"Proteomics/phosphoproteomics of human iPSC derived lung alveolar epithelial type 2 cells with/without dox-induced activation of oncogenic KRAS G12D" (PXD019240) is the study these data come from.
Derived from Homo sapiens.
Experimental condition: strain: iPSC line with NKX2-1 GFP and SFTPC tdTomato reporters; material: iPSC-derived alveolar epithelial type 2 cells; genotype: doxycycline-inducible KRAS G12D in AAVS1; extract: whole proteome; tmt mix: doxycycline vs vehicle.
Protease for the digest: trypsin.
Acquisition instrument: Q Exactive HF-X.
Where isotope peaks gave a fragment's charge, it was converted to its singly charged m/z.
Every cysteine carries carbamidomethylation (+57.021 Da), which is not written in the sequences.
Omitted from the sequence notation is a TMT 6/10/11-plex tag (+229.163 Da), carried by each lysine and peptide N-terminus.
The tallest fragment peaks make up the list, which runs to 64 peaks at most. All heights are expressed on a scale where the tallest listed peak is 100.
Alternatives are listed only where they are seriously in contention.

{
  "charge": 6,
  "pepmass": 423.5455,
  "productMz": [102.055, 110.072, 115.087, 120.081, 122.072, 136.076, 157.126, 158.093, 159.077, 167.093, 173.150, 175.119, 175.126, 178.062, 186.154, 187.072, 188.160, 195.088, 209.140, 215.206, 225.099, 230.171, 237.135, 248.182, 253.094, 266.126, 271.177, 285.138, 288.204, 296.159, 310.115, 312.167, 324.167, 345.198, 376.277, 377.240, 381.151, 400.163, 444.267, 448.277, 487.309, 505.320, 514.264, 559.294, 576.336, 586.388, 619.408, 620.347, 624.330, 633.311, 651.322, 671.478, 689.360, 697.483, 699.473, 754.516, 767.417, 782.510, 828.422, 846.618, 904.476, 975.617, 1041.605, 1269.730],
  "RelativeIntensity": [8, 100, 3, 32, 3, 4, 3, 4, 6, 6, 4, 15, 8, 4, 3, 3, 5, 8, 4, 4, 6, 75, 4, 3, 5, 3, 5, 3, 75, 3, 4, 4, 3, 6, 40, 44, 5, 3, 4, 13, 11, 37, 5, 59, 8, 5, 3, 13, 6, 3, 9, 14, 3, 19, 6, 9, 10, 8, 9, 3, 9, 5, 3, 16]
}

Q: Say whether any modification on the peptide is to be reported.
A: No, none to report.

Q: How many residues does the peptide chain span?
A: Length: 19 residues.

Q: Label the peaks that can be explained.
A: 376.28 [y1], 505.32 [y2], 620.35 [y3], 767.42 [y4], 904.48 [y5], 377.24 [b1], 448.28 [b2], 576.34 [b4], 828.42 [b6], 487.31 [y2-H2O], 159.08 [int DA-CO], 167.09 [int GH-CO], 187.07 [int DA], 195.09 [int GH], 209.14 [int HV-CO], 225.10 [int SH], 237.14 [int HV], 253.09 [int HD], 266.13 [int AGH], 285.14 [int HF], 310.12 [int GHD], 324.17 [int SHV], 381.15 [int AGHD], 400.16 [int HFD], 102.06 [imm E], 110.07 [imm H], 120.08 [imm F], 230.17 [cleaved tag]

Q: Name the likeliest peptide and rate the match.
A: FAAGHDAEGSHSHVHFDEK
Confidence: high, 99%